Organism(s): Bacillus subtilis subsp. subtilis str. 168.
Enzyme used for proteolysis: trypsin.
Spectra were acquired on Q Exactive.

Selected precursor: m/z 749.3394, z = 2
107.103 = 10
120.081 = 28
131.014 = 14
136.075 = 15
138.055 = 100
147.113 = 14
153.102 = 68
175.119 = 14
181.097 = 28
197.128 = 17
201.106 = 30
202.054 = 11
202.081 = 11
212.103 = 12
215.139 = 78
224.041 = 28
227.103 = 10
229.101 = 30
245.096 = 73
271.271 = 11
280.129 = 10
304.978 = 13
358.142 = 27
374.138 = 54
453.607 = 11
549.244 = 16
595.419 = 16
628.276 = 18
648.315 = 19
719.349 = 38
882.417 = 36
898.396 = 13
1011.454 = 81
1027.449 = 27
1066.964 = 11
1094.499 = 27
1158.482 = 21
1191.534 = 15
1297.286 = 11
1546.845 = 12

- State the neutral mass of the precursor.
  1496.664 Da [(m/z − 1.00728) × 2].

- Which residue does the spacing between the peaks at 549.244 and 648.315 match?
  The gap comes to 99.071. The residue that fits is valine (V), residue mass 99.068.

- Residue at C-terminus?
  R, that is, arginine.

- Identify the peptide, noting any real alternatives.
  ELPM(+15.99)EYAVEMNR
Match confidence: 99%
Alternative assignments: none found

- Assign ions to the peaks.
  136.08 is imm Y; 175.12 is y1; 215.14 is a2; 374.14 is int PM(+15.99)E; 549.24 is y4; 628.28 is y10^2+; 648.32 is y5; 719.35 is y6; 882.42 is y7; 1011.45 is y8; 1094.50 is y9-CH4SO; 1158.48 is y9